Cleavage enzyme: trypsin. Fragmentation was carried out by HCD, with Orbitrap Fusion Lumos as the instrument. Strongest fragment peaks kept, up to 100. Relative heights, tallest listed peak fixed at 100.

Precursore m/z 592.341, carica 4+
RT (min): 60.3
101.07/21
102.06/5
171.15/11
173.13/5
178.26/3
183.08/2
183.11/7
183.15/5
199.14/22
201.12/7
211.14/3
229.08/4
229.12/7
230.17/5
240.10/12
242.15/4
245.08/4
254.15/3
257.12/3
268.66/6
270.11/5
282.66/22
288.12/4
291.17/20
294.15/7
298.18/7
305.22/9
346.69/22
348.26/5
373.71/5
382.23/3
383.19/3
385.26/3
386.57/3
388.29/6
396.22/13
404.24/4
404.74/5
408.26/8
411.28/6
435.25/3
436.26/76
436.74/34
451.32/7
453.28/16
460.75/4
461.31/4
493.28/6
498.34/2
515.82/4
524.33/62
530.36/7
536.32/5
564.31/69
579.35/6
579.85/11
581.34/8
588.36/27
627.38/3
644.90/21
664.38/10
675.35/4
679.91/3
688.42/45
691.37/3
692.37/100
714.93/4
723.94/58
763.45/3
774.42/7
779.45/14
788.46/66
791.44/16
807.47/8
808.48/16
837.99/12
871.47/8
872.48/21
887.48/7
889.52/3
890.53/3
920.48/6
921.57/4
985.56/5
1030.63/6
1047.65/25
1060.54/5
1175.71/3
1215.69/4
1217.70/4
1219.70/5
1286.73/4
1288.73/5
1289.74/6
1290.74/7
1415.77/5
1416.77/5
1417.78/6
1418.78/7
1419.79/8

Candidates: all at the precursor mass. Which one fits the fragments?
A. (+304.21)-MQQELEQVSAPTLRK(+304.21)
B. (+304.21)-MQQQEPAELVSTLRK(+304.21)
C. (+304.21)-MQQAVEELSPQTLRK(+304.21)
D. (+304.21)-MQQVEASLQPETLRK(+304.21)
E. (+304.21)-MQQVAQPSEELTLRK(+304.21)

Answer: D

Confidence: confident, 99%
Peak assignments:
101.07 imm. Q
102.06 imm. E
173.13 int(SL-CO)
183.11 int(SL-H2O)
201.12 int(SL)
229.12 int(VE)
242.15 int(LQ)
257.12 int(QQ)
270.11 int(EAS-H2O)
288.12 int(EAS)
305.22 cleaved tag
408.26 a(1)
411.28 y(4)(2+)
436.26 b(1)
451.32 y(1)
515.82 y(6)-NH3(2+)
524.33 y(6)(2+)
536.32 a(2)
564.31 b(2)
579.35 y(7)-H2O(2+)
579.85 y(7)-NH3(2+)
588.36 y(7)(2+)
644.90 y(8)(2+)
664.38 a(3)
675.35 b(3)-NH3
679.91 y(9)-NH3(2+)
688.42 y(9)(2+)
692.37 b(3)
714.93 y(10)-H2O(2+)
723.94 y(10)(2+)
763.45 a(4)
774.42 b(4)-NH3
779.45 y(11)-H2O(2+)
788.46 y(11)(2+)
791.44 b(4)
837.99 y(12)(2+)
920.48 b(5)
1030.63 y(6)-NH3
1047.65 y(6)
1060.54 b(7)-H2O
1175.71 y(7)